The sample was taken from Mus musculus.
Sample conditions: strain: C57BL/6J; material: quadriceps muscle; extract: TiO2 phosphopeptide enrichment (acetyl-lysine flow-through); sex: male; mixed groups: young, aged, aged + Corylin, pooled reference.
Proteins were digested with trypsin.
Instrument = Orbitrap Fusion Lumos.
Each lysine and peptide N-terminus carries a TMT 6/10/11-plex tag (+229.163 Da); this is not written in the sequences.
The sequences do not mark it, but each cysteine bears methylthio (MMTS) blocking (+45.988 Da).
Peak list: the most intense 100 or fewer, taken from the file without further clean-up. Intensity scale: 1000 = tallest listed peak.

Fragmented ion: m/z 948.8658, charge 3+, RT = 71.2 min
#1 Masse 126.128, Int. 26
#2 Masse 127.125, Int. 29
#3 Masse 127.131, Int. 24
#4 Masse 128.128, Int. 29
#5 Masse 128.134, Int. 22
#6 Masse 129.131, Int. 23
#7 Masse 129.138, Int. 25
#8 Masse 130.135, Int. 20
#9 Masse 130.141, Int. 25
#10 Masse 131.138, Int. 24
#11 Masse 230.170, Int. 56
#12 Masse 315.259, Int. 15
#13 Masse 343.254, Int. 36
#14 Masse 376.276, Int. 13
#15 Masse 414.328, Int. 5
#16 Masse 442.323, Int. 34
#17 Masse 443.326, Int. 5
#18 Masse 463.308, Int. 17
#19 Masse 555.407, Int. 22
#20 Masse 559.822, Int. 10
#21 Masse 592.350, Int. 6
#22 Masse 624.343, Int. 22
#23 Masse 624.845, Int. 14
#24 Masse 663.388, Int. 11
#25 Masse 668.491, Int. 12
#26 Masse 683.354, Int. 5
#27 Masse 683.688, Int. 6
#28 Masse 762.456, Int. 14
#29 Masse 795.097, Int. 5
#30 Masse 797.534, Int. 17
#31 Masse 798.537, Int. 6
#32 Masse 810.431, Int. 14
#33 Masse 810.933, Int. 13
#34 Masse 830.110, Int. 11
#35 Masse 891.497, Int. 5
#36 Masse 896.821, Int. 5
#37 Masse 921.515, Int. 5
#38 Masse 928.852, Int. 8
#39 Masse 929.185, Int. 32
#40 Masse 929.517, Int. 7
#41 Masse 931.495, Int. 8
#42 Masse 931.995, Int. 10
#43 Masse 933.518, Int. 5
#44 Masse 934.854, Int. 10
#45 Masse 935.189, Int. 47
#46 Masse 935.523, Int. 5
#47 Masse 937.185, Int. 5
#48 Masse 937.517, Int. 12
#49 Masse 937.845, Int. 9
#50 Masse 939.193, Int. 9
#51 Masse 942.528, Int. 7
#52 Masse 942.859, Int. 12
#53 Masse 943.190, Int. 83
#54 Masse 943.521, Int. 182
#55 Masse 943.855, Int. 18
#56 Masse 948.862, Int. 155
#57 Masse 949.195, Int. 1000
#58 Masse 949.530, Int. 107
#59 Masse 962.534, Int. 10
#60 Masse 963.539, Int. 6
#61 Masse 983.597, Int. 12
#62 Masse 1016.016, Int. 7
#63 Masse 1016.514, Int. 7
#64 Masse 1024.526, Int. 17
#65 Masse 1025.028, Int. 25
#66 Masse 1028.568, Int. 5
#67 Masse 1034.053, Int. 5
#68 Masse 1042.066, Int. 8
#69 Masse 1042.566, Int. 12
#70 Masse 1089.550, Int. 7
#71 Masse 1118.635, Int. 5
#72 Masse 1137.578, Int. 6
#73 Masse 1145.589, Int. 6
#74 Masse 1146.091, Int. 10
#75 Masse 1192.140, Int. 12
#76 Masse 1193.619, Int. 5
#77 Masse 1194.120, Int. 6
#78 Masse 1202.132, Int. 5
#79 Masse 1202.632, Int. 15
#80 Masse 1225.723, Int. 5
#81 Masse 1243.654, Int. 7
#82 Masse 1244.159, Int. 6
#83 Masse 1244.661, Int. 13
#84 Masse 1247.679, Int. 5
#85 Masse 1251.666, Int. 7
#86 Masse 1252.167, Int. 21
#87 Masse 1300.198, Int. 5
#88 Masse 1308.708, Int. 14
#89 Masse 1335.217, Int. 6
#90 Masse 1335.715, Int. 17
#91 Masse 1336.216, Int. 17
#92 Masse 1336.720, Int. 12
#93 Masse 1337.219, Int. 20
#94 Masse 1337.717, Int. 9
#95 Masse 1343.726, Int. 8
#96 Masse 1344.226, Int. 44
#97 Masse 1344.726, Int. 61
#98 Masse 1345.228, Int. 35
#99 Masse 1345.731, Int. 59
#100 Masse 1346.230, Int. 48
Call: LVILEGELERSEERAEVAESK
Estimated probability: 0.99
Modifications: only the fixed ones
Theoretical neutral mass: 2843.5646 Da
Precursor error: +3.9 ppm
Share of listed intensity explained: 41%
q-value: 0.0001
From protein: Tropomyosin beta chain (Tpm2, P58774)
Organism: Mus musculus
Peak labels: 126.128 = reporter ion | 127.125 = reporter ion | 127.131 = reporter ion | 128.128 = reporter ion | 128.134 = reporter ion | 129.131 = reporter ion | 129.138 = reporter ion | 130.135 = reporter ion | 130.141 = reporter ion | 131.138 = reporter ion | 230.170 = cleaved tag | 315.259 = a1 | 343.254 = b1 | 376.276 = y1 | 414.328 = a2 | 442.323 = b2 | 443.326 = b2 iso1 | 463.308 = y2 | 555.407 = b3 | 559.822 = y8 2+ | 592.350 = y3 | 624.343 = y9 2+ | 624.845 = y9 2+ iso1 | 663.388 = y4 | 668.491 = b4 | 762.456 = y5 | 797.534 = b5 | 798.537 = b5 iso1 | 810.431 = y12 2+ | 810.933 = y12 2+ iso1 | 891.497 = y6 | 931.495 = y14 2+ | 931.995 = y14 2+ iso1 | 933.518 = b14-NH3 2+ | 943.190 = p-NH3 3+ | 943.521 = p-NH3 3+ iso1 | 943.855 = p-NH3 3+ iso2 | 948.862 = p 3+ | 962.534 = y7 | 963.539 = y7 iso1 | 983.597 = b7 | 1016.016 = y16-NH3 2+ | 1016.514 = y16-NH3 2+ iso1 | 1024.526 = y16 2+ | 1025.028 = y16 2+ iso1 | 1042.066 = b16 2+ | 1042.566 = b16 2+ iso1 | 1118.635 = y8 | 1145.589 = y18 2+ | 1146.091 = y18 2+ iso1 | 1193.619 = y19-NH3 2+ | 1194.120 = y19-NH3 2+ iso1 | 1202.132 = y19 2+ | 1202.632 = y19 2+ iso1 | 1225.723 = b9 | 1247.679 = y9 | 1251.666 = y20 2+